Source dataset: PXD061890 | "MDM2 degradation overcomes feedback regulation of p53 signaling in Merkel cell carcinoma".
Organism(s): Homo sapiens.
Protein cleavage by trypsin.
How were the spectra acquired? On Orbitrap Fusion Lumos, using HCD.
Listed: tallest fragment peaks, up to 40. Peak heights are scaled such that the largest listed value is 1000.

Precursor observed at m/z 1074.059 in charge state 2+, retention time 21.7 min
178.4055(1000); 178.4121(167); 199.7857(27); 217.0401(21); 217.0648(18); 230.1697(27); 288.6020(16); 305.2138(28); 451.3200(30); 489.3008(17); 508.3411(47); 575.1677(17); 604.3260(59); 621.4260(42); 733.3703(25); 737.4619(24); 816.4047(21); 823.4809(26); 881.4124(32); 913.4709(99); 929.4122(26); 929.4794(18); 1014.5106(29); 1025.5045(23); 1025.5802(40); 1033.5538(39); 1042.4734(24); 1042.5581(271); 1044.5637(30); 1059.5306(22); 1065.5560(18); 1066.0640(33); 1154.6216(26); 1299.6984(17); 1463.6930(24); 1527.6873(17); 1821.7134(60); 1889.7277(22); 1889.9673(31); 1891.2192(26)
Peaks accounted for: 451.3200 (y1), 508.3411 (y2), 621.4260 (y3), 823.4809 (y5), 1025.5802 (y7), 1154.6216 (y8), 489.3008 (b2), 604.3260 (b3), 733.3703 (b4), 816.4047 (b5-CH4SO), 305.2138 (tag ion)
Peptide call: (+304.21)-PSDEM(+15.99)IETTSDLGK(+304.21)
Probability correct: 90%
Elemental formula: C78[13C]14H153N17[15N]4O34S
Monoisotopic mass: 2146.0961 Da
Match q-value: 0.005
Protein match: Zinc finger MYM-type protein 1 (ZMYM1, Q5SVZ6)
Location: 285-298
Taxon: Homo sapiens
Stretches of unproven order: P1-S2, M5-I6, S10-D11